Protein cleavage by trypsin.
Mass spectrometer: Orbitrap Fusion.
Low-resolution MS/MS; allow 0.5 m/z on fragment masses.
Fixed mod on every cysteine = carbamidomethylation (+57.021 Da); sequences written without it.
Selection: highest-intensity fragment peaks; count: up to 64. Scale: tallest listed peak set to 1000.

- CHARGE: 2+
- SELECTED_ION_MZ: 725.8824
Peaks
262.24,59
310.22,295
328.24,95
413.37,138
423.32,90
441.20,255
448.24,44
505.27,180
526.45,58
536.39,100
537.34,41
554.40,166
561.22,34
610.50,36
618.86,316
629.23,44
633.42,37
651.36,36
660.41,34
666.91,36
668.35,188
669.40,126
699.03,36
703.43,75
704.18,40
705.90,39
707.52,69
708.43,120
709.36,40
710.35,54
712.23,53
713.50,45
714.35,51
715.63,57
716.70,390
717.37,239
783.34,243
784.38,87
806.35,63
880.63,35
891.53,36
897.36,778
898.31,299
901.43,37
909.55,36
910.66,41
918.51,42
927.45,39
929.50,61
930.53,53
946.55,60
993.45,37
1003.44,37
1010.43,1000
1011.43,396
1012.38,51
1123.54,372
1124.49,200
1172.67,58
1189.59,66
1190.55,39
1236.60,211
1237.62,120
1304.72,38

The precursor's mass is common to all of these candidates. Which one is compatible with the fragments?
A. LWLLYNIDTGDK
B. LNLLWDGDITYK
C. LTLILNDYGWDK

Answer: C (LTLILNDYGWDK). Matching b and y ions: 6 for A, 4 for B and 18 for C.

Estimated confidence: 99%
Matched peaks:
- 262.24: y2
- 448.24: y3
- 505.27: y4
- 783.34: y6
- 897.36: y7
- 1010.43: y8
- 1123.54: y9
- 1236.60: y10
- 618.86: y10^2
- 328.24: b3
- 441.20: b4
- 554.40: b5
- 946.55: b8
- 1003.44: b9
- 1189.59: b10
- 1304.72: b11
- 993.45: y8-NH3
- 310.22: b3-H2O
- 423.32: b4-H2O
- 536.39: b5-H2O
- 929.50: b8-NH3
- 1172.67: b10-NH3
- 413.37: a4
- 526.45: a5
- 918.51: a8
- 668.35: y5 or b6
- 716.70: parent-H2O^2
- 784.38: y6 M+1
- 898.31: y7 M+1
- 1011.43: y8 M+1
- 1124.49: y9 M+1
- 1190.55: b10 M+1
- 1237.62: y10 M+1